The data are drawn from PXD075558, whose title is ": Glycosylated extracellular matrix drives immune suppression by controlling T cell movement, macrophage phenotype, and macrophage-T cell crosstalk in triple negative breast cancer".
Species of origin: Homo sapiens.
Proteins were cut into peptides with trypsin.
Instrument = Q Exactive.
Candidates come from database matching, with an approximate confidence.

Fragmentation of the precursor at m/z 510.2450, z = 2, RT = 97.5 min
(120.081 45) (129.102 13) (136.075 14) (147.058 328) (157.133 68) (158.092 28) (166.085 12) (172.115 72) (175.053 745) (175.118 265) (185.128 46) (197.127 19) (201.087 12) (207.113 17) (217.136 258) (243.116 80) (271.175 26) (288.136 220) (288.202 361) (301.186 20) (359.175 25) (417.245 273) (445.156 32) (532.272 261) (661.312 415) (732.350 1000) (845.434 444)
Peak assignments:
175.118  y1
288.202  y2
417.245  y3
532.272  y4
661.312  y5
732.350  y6
845.434  y7
175.053  b1
288.136  b2
359.175  b3
158.092  y1-NH3
271.175  y2-NH3
147.058  a1
157.133  LA-CO internal
185.128  LA internal
201.087  AE internal
445.156  AEDE internal
Ranked matches: {"(+43.01)-MLAEDELR": "90%"}
Chemical formula: C41H70N12O16S; Calculated monoisotopic mass: 1018.4753 Da; Mass error: +0.1 ppm; Cleavages seen: 7 of 7